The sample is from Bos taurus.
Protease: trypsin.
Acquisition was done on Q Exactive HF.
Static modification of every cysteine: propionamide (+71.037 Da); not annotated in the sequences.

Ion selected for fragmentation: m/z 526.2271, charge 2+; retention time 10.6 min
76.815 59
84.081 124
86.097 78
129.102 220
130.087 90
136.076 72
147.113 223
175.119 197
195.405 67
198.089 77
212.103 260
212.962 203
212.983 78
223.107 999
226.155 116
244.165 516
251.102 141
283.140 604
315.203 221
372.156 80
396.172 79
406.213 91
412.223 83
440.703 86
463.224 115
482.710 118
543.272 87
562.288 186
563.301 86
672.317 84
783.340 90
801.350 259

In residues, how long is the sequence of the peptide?
Length: 8 residues.

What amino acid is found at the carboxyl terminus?
That is lysine (K).

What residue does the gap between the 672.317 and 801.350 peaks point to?
The difference is 129.033, which corresponds to glutamate (E), residue mass 129.043.

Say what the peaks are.
y1 +K (147.11), y3 +MQ (406.21), y4 +H (543.27), y5 +E (672.32), y6 +E (801.35), y7++ +Y (482.71), b2 +SY (251.10), y1-H2O (129.10), y1-NH3 (130.09), y6-H2O (783.34), a2 (223.11), K-NH3 immonium (84.08), Y immonium (136.08)

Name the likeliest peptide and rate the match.
SYEEHMQK [0.99]

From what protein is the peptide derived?
Small ribosomal subunit protein uS15m (MRPS15, P82913), residues 137 to 144.